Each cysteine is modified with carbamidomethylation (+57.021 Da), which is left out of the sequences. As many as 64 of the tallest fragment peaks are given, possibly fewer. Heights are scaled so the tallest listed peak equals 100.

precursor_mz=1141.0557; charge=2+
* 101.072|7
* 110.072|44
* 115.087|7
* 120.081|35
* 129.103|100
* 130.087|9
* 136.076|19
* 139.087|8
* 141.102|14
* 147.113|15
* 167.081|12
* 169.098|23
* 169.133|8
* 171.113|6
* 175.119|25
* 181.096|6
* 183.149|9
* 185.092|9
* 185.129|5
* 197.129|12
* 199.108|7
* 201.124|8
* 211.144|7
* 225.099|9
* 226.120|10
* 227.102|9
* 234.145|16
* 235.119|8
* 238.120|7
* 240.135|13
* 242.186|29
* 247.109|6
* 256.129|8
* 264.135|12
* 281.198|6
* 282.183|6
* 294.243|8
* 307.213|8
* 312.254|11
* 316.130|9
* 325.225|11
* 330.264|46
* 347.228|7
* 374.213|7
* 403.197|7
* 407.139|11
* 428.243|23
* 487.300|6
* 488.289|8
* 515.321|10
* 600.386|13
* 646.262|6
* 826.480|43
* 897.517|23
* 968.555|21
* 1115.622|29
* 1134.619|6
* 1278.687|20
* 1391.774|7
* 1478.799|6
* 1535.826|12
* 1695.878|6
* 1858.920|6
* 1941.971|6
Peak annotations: {"175.119": "y1 +R", "374.213": "y3 +QA", "487.300": "y4 +L", "600.386": "y5 +L", "826.480": "y7 +PE", "897.517": "y8 +A", "968.555": "y9 +A", "1115.622": "y10 +F", "1278.687": "y11 +Y", "1391.774": "y12 +L", "1478.799": "y13 +S", "1535.826": "y14 +G", "1858.920": "y16 +YC", "242.186": "b2 +LK", "1941.971": "y17-H3PO4", "325.225": "b3-H3PO4", "488.289": "b4-H3PO4", "240.135": "int. AAP", "101.072": "imm. Q", "120.081": "imm. F", "136.076": "imm. Y"}
Candidates, best first: {"LKT[Phospho]YCGSLYFAAPELLQAR": "98%"}
Modifications: phosphorylation on T3; Monoisotopic mass: 2280.1014 Da; Precursor mass error: -2.0 ppm; Backbone bonds with an ion: 14 of 18; Residues whose order the peaks leave open: L1-K2, Y4-C5, P13-E14, Q17-A18

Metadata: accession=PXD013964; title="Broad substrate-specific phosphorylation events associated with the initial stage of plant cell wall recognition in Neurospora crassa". organism=Neurospora crassa. The sample: strain: FGSC 2489; genotype: wild type; medium: Vogel's salts, pre-grown on 2% sucrose; treatment: D-glucose; dose: 2 mM; time: 2 minute; extract: IMAC phosphopeptide enrichment. Data were collected on Q Exactive.